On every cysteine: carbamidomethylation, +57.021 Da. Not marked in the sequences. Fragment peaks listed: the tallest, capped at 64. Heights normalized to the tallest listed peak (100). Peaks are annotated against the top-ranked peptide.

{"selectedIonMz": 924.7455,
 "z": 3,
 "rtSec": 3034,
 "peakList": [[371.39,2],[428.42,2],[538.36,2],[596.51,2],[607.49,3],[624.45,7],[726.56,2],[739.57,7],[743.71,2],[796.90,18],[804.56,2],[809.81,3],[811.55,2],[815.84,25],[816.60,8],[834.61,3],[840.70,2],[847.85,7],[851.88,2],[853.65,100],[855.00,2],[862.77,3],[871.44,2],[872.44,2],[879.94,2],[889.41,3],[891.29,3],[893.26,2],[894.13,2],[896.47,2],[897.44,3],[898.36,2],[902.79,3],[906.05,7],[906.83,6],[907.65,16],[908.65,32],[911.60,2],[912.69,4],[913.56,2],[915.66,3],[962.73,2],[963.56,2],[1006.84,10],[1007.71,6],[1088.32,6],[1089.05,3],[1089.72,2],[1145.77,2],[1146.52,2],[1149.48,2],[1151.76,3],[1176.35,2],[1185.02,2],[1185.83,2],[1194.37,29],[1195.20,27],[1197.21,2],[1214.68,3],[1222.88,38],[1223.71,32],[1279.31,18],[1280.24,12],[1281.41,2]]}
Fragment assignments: y22^3 853.65, y21^2 1222.88, y20^2 1194.37, y21^3 815.84, y20^3 796.90, y22^2 1279.31, y17^2 1006.84, y15^2 906.05, y12^2 726.56, y16^2 963.56
Potential peptides: {"TLLGPDYSDEN[+0.9840]DYTHTSYNAMHVK": 0.50, "TLLGPDYSDENDYTHTSYN[+0.9840]AMHVK": 0.25, "another sequence or form": 0.25}
Localization is not certain.
Precursor neutral mass: 2771.215 Da

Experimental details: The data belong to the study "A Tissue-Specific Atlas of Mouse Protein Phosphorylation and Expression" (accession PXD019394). Species of origin: Mus musculus. Recorded for this sample: run type: fraction series; material: brain; extract: whole proteome, in-gel tryptic digest; fraction: 9. The protein sample was treated with trypsin for digestion. The instrument was LTQ Orbitrap, and the fragmentation method was CID. Fragment m/z values are accurate only to about 0.5.